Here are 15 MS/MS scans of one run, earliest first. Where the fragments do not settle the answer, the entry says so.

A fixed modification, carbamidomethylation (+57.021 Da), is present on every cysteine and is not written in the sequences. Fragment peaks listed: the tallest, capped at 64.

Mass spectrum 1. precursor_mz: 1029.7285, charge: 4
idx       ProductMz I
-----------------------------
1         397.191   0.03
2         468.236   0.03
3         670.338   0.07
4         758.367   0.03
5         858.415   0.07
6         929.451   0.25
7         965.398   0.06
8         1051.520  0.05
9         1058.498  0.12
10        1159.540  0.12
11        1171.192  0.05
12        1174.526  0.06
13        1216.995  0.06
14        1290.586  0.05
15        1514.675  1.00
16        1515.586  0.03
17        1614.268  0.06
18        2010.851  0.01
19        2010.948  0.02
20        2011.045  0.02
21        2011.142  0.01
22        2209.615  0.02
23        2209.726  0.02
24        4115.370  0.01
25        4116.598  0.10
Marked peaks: -
Suggested sequence: not identified

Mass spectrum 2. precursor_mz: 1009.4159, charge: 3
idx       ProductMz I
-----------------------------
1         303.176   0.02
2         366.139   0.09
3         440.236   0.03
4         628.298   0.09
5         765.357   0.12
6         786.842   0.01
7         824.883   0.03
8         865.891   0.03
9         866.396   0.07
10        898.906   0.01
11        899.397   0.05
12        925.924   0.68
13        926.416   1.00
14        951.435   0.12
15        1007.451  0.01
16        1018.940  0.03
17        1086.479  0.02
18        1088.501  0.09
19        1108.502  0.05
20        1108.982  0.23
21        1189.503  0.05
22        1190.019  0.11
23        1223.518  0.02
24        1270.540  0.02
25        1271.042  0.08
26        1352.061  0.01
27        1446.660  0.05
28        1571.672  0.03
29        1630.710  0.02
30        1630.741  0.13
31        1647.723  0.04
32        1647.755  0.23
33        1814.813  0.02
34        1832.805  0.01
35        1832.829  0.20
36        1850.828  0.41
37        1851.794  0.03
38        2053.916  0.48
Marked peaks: -
Suggested sequence: no peptide assigned

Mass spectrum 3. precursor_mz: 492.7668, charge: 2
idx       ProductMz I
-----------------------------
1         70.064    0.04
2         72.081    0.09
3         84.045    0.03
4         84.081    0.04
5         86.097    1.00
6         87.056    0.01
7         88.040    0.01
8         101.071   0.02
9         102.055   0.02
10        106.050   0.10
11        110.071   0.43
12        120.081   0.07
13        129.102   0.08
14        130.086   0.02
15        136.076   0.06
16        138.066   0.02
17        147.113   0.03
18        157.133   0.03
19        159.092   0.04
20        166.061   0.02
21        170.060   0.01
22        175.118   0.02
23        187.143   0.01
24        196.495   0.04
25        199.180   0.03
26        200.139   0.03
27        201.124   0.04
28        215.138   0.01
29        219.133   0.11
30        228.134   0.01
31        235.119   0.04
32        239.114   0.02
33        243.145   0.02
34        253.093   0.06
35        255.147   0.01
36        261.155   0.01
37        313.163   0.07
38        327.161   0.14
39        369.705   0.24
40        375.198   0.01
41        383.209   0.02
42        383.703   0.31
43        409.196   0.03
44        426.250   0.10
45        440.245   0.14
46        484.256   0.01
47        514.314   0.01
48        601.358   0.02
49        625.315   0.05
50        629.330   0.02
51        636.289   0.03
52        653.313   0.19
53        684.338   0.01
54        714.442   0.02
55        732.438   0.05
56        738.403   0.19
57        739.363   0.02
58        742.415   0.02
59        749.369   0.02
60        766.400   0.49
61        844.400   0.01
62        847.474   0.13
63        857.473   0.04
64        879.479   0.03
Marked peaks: -
Suggested sequence: none found

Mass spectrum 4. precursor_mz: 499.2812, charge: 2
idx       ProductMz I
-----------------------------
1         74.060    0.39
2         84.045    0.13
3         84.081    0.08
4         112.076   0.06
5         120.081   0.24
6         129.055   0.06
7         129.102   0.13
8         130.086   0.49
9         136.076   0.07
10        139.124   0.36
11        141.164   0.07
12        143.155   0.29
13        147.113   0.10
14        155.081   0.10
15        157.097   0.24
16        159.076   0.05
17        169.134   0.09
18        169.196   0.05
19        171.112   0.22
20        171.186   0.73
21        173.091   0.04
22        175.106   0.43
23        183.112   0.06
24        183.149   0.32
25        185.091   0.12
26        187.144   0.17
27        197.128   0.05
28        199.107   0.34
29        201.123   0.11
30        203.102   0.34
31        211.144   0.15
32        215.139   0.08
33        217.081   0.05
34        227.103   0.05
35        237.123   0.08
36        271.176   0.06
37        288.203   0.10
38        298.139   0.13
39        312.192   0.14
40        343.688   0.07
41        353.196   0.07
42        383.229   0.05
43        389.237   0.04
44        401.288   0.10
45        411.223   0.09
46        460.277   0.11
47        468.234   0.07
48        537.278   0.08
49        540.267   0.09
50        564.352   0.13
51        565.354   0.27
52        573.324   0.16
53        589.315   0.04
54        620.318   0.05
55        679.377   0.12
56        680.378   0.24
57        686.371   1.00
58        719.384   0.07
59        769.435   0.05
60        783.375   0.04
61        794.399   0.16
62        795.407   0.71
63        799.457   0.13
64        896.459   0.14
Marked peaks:
mz,ion
147.113,y1 +K
573.324,y5
769.435,y7 +PV
129.102,y1-H2O
130.086,y1-NH3
201.123,a2
84.045,imm. E-H2O
84.081,imm. K-NH3
Suggested sequence: EVPVPESIK 0.50
Likely co-fragmented peptide: TTDDYLLR (2+, m/z 498.75): b2 203.102, y2 288.203, y3 401.288, y4 564.352, y5 679.377, y6 794.399

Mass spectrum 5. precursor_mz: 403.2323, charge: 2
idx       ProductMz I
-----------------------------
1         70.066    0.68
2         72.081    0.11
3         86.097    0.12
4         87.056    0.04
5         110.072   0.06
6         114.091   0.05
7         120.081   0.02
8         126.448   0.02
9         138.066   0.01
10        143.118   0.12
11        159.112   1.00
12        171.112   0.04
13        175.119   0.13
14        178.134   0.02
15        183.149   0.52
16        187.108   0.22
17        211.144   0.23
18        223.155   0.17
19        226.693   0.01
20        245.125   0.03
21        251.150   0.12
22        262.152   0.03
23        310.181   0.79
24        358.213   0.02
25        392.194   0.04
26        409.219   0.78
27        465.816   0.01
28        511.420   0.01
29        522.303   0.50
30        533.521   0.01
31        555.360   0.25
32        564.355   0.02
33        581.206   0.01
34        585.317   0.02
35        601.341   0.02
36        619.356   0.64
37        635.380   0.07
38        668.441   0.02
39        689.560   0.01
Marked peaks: -
Suggested sequence: none found

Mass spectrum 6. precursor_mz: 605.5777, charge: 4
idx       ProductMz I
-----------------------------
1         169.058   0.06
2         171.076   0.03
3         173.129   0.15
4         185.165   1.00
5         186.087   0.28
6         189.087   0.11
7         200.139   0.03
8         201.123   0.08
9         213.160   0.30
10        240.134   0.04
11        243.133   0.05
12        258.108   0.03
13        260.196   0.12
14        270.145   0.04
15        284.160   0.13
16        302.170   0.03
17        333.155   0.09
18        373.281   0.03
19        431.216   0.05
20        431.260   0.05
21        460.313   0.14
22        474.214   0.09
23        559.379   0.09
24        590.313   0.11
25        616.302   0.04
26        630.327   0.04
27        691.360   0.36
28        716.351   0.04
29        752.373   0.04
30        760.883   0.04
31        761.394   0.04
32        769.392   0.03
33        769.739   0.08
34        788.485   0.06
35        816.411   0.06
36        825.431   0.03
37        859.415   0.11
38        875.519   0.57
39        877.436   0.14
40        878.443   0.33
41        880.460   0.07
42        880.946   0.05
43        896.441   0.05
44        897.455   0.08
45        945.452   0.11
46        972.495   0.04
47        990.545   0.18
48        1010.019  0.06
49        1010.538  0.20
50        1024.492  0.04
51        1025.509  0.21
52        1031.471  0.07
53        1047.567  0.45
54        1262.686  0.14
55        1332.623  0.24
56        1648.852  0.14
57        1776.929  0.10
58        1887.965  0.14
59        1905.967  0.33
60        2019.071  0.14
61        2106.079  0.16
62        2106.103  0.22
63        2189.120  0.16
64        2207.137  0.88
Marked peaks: -
Suggested sequence: unassigned
Seems to contain ions of: IVTSIEQKEESKGNSTQVSLIK (4+, m/z 605.33): b2 213.160, y2 260.196, y3 373.281, y4 460.313, y5 559.379, y7 788.485, y8 875.519

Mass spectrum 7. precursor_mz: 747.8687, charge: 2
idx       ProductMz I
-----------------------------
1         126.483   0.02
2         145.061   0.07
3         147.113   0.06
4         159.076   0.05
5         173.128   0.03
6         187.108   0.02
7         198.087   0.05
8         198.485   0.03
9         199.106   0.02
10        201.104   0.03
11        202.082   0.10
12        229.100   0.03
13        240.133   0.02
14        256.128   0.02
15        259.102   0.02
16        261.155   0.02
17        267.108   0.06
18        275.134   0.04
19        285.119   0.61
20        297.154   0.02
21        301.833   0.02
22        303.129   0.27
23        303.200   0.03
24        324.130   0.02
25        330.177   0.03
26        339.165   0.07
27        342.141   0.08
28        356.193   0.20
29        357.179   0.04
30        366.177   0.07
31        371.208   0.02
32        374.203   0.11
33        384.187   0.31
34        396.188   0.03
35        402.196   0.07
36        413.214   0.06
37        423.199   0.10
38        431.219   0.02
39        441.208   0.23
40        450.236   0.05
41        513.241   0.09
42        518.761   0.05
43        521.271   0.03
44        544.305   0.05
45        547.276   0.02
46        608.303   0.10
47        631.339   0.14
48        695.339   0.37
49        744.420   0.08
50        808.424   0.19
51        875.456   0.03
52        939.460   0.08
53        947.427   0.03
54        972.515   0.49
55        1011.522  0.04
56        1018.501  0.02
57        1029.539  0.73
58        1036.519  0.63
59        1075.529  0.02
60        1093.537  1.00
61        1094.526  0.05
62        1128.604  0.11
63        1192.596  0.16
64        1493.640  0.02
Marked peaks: -
Suggested sequence: none found

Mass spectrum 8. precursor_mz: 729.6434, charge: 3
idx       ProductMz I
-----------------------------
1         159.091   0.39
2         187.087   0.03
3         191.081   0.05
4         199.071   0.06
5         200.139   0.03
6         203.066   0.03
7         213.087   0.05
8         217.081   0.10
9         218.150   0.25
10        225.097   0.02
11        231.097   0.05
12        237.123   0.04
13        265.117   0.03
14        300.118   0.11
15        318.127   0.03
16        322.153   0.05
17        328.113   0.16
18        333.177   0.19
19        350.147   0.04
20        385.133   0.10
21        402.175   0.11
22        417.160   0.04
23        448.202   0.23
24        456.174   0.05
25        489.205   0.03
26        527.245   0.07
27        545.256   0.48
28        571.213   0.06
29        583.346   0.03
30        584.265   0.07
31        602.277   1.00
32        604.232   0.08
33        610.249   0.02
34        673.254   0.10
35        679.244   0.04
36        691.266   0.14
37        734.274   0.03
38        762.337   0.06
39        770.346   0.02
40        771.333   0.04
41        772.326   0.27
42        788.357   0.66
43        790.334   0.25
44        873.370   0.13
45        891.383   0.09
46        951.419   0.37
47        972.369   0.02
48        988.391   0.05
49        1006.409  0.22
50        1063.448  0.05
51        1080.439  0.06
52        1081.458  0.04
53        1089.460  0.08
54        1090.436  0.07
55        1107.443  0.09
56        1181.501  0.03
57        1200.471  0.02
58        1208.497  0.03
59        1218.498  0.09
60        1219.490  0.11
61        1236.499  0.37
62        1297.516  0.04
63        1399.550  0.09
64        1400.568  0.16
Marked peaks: -
Suggested sequence: no peptide assigned
Seems to contain ions of: TYHSDSVTDTEYWGPNDAK (3+, m/z 729.31): y2 218.150, b2 265.117, y3 333.177, b3 402.175, b5 604.232, b6 691.266, b7 790.334, b8 891.383, b9 1006.409, b11 1236.499

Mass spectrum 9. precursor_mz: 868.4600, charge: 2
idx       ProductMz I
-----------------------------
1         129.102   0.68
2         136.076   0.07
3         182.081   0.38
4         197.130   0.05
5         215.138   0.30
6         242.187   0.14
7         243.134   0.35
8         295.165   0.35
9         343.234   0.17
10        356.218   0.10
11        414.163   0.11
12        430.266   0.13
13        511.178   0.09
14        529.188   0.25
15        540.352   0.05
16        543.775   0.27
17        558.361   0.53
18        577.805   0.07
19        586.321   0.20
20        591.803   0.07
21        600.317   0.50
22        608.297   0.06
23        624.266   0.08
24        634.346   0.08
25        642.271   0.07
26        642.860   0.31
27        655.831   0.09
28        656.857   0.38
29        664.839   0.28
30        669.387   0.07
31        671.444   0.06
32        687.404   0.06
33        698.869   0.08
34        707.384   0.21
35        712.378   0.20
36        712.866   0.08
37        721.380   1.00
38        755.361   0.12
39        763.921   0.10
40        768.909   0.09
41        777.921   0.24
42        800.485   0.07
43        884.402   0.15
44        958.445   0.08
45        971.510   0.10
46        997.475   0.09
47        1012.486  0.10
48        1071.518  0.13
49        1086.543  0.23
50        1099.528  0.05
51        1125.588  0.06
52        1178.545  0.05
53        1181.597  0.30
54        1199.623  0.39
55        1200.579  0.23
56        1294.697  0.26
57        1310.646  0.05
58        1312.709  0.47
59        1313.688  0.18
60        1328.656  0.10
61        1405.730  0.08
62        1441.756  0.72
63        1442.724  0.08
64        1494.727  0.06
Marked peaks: -
Suggested sequence: no peptide assigned

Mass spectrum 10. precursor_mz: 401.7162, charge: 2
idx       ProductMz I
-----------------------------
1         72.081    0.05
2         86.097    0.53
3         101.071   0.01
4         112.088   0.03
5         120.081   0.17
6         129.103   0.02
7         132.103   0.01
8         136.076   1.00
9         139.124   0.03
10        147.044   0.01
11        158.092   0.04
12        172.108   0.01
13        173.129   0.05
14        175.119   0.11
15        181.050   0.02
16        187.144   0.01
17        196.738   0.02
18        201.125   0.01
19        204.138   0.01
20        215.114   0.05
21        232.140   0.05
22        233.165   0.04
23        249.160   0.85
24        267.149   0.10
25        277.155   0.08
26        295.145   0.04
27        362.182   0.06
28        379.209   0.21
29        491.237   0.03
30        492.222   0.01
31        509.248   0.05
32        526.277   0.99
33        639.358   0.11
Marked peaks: -
Suggested sequence: unknown

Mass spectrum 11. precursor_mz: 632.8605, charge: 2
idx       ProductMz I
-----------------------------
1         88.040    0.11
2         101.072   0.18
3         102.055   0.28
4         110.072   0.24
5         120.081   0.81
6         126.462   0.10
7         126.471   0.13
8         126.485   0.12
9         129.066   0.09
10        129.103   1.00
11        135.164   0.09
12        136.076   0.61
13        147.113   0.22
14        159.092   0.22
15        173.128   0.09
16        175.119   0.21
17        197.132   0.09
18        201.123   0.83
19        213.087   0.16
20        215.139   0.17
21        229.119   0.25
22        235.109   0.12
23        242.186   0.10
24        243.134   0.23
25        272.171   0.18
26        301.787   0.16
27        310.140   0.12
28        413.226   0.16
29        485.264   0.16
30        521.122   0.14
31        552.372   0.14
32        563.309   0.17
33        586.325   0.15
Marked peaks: -
Suggested sequence: none found

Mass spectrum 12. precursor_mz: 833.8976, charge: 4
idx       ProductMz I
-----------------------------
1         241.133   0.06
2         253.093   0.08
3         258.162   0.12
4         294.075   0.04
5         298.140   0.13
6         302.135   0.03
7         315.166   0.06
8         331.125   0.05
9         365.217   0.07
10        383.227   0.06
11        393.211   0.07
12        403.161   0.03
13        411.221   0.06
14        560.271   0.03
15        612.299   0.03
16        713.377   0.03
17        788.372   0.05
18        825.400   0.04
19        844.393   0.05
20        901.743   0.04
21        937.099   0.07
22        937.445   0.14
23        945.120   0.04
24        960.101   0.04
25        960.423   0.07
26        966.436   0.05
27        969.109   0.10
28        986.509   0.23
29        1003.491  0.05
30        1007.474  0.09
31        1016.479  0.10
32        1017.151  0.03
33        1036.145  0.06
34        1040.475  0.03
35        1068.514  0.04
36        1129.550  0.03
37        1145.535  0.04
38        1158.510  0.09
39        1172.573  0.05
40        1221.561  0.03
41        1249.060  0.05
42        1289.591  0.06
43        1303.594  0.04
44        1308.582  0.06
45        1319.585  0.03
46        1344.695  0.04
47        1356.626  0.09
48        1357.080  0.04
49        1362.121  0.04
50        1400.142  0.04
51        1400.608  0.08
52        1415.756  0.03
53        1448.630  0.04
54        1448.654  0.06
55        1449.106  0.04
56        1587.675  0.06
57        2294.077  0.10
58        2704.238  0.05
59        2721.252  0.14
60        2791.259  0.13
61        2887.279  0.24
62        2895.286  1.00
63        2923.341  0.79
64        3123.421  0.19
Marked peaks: -
Suggested sequence: unassigned

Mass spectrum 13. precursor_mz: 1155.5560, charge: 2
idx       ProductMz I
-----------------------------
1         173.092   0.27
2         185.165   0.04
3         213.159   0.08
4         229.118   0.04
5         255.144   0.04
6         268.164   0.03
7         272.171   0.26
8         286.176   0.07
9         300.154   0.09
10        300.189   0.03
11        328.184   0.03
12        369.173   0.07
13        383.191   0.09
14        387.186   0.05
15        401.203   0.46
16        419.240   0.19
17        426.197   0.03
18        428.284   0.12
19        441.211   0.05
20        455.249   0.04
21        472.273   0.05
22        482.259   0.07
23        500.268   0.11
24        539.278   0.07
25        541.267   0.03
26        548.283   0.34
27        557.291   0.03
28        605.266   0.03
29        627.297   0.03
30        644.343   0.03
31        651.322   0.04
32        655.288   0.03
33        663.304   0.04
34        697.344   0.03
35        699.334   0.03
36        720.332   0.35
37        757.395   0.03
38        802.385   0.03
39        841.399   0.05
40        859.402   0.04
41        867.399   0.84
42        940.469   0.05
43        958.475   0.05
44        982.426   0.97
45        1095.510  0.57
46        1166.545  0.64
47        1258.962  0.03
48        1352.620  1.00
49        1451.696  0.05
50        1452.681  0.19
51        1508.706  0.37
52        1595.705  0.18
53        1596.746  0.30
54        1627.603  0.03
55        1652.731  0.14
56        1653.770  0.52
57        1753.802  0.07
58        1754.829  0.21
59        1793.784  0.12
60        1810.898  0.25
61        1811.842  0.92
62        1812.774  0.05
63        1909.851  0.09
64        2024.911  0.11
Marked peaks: -
Suggested sequence: no confident match

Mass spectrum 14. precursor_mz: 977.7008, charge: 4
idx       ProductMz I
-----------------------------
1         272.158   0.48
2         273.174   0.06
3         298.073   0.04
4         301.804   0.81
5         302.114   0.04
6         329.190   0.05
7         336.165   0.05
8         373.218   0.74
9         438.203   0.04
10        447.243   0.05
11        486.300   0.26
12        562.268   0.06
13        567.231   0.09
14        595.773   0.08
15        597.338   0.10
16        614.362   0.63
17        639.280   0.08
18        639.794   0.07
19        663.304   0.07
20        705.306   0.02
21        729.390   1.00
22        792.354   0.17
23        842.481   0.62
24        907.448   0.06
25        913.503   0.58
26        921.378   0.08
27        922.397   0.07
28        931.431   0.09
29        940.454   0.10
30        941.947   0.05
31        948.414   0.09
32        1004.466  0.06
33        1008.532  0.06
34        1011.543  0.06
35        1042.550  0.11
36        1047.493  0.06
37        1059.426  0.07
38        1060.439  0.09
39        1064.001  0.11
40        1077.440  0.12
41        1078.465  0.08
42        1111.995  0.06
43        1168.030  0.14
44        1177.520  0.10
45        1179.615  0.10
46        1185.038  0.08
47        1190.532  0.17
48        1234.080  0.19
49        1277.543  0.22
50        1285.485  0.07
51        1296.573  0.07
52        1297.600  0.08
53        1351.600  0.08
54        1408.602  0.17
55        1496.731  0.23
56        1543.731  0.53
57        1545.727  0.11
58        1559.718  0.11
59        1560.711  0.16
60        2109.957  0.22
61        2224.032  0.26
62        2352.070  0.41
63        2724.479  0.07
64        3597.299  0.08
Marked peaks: -
Suggested sequence: no peptide assigned

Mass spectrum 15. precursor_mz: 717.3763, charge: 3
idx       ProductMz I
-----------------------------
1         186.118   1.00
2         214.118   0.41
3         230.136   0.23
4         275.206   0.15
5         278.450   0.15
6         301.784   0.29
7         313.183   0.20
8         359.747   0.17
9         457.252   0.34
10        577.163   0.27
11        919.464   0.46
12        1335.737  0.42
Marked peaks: -
Suggested sequence: unassigned

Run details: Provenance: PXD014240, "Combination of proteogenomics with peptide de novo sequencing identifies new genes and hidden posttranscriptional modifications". The sample analysed here came from Sordaria macrospora. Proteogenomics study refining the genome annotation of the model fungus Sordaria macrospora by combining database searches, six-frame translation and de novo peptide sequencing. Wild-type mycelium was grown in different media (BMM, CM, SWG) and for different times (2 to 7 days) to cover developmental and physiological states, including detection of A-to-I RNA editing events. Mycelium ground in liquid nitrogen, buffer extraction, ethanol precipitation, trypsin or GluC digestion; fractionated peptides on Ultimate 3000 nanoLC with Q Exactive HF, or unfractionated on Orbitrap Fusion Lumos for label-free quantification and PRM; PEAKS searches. Experimental condition: strain: R19027 (wild type); genotype: wild type; genome: PRJNA391581; material: mycelium; time: 7 days; medium: BMM liquid medium; method: trypsin digestion, pH 8. Enzymatic digestion was performed using trypsin.